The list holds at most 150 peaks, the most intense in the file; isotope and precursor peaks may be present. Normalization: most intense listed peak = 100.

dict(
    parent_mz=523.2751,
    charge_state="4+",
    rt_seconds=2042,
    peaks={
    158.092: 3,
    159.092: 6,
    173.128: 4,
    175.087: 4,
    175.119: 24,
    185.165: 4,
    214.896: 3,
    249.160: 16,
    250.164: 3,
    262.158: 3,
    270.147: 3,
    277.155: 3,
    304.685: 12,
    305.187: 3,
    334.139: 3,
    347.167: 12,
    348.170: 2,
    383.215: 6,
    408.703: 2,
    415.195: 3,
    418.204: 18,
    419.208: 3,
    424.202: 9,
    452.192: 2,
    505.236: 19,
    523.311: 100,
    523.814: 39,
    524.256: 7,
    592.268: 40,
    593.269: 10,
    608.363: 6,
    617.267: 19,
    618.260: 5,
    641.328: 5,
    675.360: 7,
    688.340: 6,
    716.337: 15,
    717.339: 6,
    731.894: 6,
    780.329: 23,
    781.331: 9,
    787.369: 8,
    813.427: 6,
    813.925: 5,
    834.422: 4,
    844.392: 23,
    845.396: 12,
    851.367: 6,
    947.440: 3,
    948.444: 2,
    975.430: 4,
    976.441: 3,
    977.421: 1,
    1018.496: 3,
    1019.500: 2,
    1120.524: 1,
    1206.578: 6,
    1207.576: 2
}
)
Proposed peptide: YISTYINVQERDPKAHR
Confidence in the match: 90%
PTMs: none
Chemical formula: C92H144N28O28
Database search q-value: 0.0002
Protein: E3 SUMO-protein ligase RanBP2 (Ranbp2, Q9ERU9)
Position in protein: 48-64
Protein's organism: Mus musculus
Measured neutral mass: 2089.071 Da
Order not fixed by the main ion series: Y1-I2, S3-T4, N7-D12, P13-K14, A15-H16
Marked peaks: 175.12 is y1; 249.16 is a2; 304.69 is y5++; 675.36 is y11++; 608.36 is y5; 813.43 is y13++; 383.22 is y3; 731.89 is y12++; 813.93 is y13++ isotope; 305.19 is y5++ isotope; 158.09 is y1-NH3; 250.16 is a2 isotope; 277.16 is b2

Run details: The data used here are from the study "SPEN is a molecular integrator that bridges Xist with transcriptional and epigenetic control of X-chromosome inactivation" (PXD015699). The analysed material came from Mus musculus. The sample: material: nuclear extract; extract: GFP-trap immunoprecipitate. Cleavage enzyme: trypsin. How were the spectra acquired? On Q Exactive HF-X, using HCD.